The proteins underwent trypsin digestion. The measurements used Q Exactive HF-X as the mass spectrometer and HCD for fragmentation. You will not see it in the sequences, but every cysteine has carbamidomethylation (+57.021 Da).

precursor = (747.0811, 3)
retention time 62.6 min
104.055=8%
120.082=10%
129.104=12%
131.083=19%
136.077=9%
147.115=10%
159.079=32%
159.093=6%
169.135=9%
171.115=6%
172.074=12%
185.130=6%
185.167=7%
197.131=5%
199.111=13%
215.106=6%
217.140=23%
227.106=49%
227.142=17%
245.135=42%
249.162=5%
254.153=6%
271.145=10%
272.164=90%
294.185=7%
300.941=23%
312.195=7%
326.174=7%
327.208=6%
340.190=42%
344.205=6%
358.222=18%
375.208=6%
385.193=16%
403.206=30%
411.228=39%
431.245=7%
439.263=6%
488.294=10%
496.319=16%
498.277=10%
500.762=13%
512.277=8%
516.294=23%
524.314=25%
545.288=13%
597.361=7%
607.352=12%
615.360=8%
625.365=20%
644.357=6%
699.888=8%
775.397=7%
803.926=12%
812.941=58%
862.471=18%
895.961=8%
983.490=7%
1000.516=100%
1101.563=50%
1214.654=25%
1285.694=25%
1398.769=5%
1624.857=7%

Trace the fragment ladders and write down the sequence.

The precursor is at m/z 747.0811, its charge is 3+, and its neutral mass is 2238.221 Da.

y series | from C-terminus | start H2O + H+ (19.018):
y1 147.115: +128.097 = K
y2 294.185: +147.070 = F
y3 431.245: +137.060 = H
y4 545.288: +114.043 = N
y5 644.357: +99.069 = V
y6 775.397: +131.040 = M
y8 1000.516: +225.119 = perhaps P + Q (order unknown)
y9 1101.563: +101.047 = T
y10 1214.654: +113.091 = L/I
y11 1285.694: +71.040 = A
y12 1398.769: +113.075 = L/I
y14 1624.857: +226.088 = perhaps E + P (order unknown)
Remainder from the last y ion to MH+: 614.37 = an unread stretch

We read the b series from the N-terminus, starting from a proton (1.007):
b2 159.079: +158.072 = perhaps A + S, or G + T (order unknown)
b3 272.164: +113.085 = L/I
b4 403.206: +131.042 = M
b5 516.294: +113.088 = L/I
b6 615.360: +99.066 = V

Result: [158.072]LMLV[226.088]LALT[225.119]MVNHFK, incomplete where a mass is shown. Each L may be isoleucine.

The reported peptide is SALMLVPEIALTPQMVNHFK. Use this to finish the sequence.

- SA: calculated 158.069, observed 158.072
- PE: calculated 226.095, observed 226.088
- PQ: calculated 225.111, observed 225.119
Peptide mass: 2238.190 Da (calculated).

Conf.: confident
Peak assignments: y1 at 147.115, y2 at 294.185, y3 at 431.245, y4 at 545.288, y5 at 644.357, y6 at 775.397, y8 at 1000.516, y8++ at 500.762, y9 at 1101.563, y10 at 1214.654, y11 at 1285.694, y12 at 1398.769, y12++ at 699.888, y14 at 1624.857, y14++ at 812.941, y15++ at 862.471, b2 at 159.079, b3 at 272.164, b4 at 403.206, b5 at 516.294, b6 at 615.360, y1-H2O at 129.104, y8-NH3 at 983.490, y14-H2O++ at 803.926, b3-H2O at 254.153, b4-H2O at 385.193, b5-H2O at 498.277, a2 at 131.083, a4 at 375.208, a5 at 488.294, int(VP-CO) at 169.135, int(TP-CO) at 171.115, int(AL) at 185.130, int(VP) at 197.131, int(TP) at 199.111, int(LM-CO) at 217.140, int(PE) at 227.106, int(LM) at 245.135, int(LTP) at 312.195, int(VPE) at 326.174, int(PEI) at 340.190, int(MLV) at 344.205, int(LML) at 358.222, int(PEIA) at 411.228, int(LVPE) at 439.263, int(PEIAL) at 524.314, int(PEIALT) at 625.365, immonium M at 104.055, immonium F at 120.082